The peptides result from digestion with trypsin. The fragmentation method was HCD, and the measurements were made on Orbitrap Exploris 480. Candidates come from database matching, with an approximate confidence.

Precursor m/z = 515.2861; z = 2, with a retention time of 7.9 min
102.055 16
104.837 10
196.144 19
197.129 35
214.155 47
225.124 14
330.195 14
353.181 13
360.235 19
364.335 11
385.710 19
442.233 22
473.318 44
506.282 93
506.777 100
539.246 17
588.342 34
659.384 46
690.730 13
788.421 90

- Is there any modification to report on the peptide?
  The answer is no.

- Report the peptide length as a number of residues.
  It has 9 residues.

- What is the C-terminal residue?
  Lysine (K).

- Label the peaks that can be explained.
  y3 360.235, y4 473.318, y5 588.342, y6 659.384, y6++ 330.195, y7 788.421, b4 442.233, y7-H2O++ 385.710, b2-NH3 225.124, b3-H2O 353.181, b5-H2O 539.246, a2 214.155, parent-H2O++ 506.282, parent-NH3++ 506.777, Imm-E 102.055

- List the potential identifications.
  QIEADLGRK - very high, 99%

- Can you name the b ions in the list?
  b4.

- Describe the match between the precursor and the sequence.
  Error in ppm: -3.7 (calculated m/z 515.2880).